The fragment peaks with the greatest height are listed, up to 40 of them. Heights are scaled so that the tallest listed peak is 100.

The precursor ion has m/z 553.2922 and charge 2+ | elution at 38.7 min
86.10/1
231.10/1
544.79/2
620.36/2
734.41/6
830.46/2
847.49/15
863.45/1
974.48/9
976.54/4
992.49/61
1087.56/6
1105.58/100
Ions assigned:
* 620.36 = y5+
* 847.49 = y7+ +AR
* 976.54 = y8+ +E
* 974.48 = b8+
* 830.46 = y7-NH3+
* 231.10 = a2+
* 544.79 = parent-NH3++
* 1105.58 = parent+
* 86.10 = immonium L/I
Ranking:
1. EEARAFNRI (very strong, 99%)
Formula: C47H76N16O15; Share of listed intensity explained: 65%; Bond coverage: 4 of 8; Protein: Poly(U)-binding-splicing factor PUF60 (PUF60, Q9UHX1); Location: 220-228; Taxon: Homo sapiens; Order taken from the database: A3-R4, A5-R8

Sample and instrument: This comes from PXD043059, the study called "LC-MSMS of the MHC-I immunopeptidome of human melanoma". Organism: Homo sapiens. Sample conditions: extract: MHC class I immunoprecipitated peptides. The peptides were measured without protease digestion. The spectra were recorded on orbitrap.